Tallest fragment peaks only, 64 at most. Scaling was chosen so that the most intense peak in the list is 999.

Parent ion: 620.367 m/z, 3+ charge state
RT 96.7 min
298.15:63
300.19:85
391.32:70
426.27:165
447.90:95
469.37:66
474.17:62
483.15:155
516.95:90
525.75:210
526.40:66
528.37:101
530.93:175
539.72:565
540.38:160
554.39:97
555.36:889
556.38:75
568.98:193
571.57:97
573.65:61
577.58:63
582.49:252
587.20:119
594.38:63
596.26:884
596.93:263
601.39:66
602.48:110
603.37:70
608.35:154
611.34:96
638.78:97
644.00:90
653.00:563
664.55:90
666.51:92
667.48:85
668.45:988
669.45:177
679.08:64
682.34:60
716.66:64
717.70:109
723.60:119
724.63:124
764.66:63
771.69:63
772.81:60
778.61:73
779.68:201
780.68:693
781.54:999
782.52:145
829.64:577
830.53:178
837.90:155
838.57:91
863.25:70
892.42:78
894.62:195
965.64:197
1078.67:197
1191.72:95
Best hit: YK[+8.0142]LDK[+8.0142]DSVILLEQIR[+10.0083]
Estimated probability: 99%
Chemical formula: C65[13C]18H141N13[15N]8O25
Bond coverage: 10 of 14
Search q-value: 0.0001
Source protein: Endoribonuclease MazF (mazF, A6QIR4)
Taxon: Staphylococcus aureus
Order not fixed by the main ion series: Y1-K2, L3-D4, D6-V8
Fragment assignments: {"298.15": "y2 +IR[+10.0083]", "426.27": "y3 +Q", "555.36": "y4 +E", "668.45": "y5 +L", "781.54": "y6 +L", "391.32": "y6^2", "894.62": "y7 +I", "447.90": "y7^2", "666.51": "y11^2", "780.68": "y13^2 +LD", "300.19": "b2 +YK[+8.0142]", "528.37": "b4 +LD", "664.55": "b5 +K[+8.0142]", "965.64": "b8 +DSV", "1078.67": "b9 +I", "539.72": "b9^2", "1191.72": "b10 +L", "596.26": "b10^2", "653.00": "b11^2 +L", "717.70": "b12^2 +E", "837.90": "b14^2 +QI", "771.69": "y13-H2O^2", "530.93": "b9-H2O^2", "644.00": "b11-H2O^2", "483.15": "y12^3 or b8^2", "556.38": "y4+i", "669.45": "y5+i", "782.52": "y6+i"}

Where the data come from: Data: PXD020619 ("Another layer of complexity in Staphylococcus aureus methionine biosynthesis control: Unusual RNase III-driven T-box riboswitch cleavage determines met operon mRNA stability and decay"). Sample species: Staphylococcus aureus subsp. aureus str. Newman. Proteins were proteolysed with trypsin. Fragmentation mode: CID. Expect fragment mass errors of up to 0.5 m/z.